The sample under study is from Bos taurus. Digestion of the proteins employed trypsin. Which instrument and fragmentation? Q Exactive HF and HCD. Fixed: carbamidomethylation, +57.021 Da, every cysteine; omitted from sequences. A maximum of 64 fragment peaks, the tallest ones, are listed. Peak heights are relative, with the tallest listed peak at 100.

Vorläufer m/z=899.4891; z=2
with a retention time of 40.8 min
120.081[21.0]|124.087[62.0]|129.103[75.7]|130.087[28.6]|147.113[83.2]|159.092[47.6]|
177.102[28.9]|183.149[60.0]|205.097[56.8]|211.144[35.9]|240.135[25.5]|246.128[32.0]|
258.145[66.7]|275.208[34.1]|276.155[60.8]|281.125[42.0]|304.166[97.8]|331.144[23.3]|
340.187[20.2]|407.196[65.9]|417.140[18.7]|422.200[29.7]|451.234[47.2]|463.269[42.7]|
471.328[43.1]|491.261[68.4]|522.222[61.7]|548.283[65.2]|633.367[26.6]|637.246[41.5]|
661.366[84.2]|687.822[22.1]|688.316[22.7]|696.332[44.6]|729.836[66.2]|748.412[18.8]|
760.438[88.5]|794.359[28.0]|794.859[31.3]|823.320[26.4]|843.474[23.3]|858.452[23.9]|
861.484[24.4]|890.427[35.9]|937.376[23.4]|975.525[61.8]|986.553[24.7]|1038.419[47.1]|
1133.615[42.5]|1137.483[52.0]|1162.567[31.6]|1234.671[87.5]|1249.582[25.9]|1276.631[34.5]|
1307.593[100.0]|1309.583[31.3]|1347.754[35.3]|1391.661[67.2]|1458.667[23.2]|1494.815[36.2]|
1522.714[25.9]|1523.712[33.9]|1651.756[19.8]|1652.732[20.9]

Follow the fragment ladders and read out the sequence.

The 2+ precursor at m/z 899.4891 corresponds to a neutral mass of 1796.964 Da.

We read the y series from the C-terminus, starting from water plus a proton (19.018):
y1 147.113: +128.095 = K
y2 275.208: +128.095 = K
y4 471.328: +196.120 = a mass that would fit P + V
y? 858.452: +387.124 = unidentified residues
y? 986.553: +128.101 = K
y? 1133.615: +147.062 = F
y? 1234.671: +101.056 = T
y? 1347.754: +113.083 = L/I
y? 1494.815: +147.061 = F
Delta mass, final y ion to intact peptide (MH+): 303.16 = a mass that would fit F + R, or M(+15.99) + R

b series | from N-terminus | start H+ (1.007):
b2 205.097: +204.090 = a mass that would fit F + G
b3 304.166: +99.069 = V
b4 451.234: +147.068 = F

What the steps support is <204.090>VFLTFK<387.124><196.120>KK; they leave the rest open. Mass does not tell L from I, so L stands for either.

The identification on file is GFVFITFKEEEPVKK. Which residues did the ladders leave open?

204.090: GF, 204.090 by calculation
387.124: EEE, 387.128 by calculation
196.120: PV, 196.121 by calculation
Total: 1796.971 Da calculated, 1796.964 Da from the precursor.

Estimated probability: 99%
Interpreted peaks: immonium F 120.081; y1-H2O+ 129.103; y1-NH3+ 130.087; y1+ 147.113; a2+ 177.102; b2+ 205.097; y2+ 275.208; b3+ 304.166; b4+ 451.234; y4+ 471.328; y7+ 858.452; y8+ 986.553; y9+ 1133.615; y10+ 1234.671; y11+ 1347.754; y12+ 1494.815